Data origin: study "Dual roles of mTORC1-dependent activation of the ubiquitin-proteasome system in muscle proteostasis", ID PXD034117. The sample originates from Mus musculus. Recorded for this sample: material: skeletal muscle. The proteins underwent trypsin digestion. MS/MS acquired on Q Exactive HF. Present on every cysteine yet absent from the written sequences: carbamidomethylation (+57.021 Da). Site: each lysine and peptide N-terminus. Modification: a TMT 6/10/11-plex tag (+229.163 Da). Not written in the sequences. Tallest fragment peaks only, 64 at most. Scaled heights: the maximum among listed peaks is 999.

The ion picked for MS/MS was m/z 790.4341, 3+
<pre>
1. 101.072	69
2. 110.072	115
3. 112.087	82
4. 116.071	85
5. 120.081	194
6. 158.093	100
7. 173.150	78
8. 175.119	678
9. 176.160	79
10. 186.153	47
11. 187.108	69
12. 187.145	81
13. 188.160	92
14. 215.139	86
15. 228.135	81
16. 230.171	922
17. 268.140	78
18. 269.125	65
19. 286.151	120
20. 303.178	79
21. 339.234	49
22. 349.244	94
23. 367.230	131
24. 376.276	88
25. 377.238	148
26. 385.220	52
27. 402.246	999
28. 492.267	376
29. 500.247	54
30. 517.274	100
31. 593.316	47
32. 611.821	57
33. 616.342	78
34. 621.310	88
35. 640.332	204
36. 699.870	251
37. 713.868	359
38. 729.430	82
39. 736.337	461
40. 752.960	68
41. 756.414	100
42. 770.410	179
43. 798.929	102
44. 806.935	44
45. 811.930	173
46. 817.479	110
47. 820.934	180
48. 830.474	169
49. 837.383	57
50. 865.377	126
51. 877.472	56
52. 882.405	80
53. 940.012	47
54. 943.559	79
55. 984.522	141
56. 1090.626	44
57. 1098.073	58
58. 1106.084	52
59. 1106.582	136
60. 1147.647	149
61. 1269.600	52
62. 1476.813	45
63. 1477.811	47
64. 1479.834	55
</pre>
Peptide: FDEDEKGFITIVDVQR
How sure: 0.99
Runners-up: n/a
Modified residues: only the fixed ones
Elemental formula: C101[13C]8H171N23[15N]2O33
Matched intensity: 78%
Bonds covered: 15 of 15
Protein: Glycerol-3-phosphate dehydrogenase, mitochondrial (Gpd2, Q64521)
Taxon: Mus musculus
Stretches of unproven order: none
Peaks accounted for:
ion	m/z
y3	402.25
whole tag	230.17
y1	175.12
b4	736.34
b2	492.27
b8++	713.87
b7++	640.33
immonium F	120.08
b10++	820.93
b9++	770.41
b10-H2O++	811.93
y7	830.47
y10	1147.65
b1	377.24
b13++	984.52
b5	865.38
y2-NH3	286.15
y12++	817.48
y4	517.27
y1-NH3	158.09
a1	349.24
b3	621.31
internal-IT	215.14
y6	729.43
immonium R-NH3	112.09
internal-IT-CO	187.15
internal-VQ	228.14
y2	303.18
y8	943.56
y5	616.34
immonium Q	101.07
y11++	752.96
b6++	611.82
a5	837.38
b11++	877.47
y4-NH3	500.25
y3-NH3	385.22
a3	593.32
y9	1090.63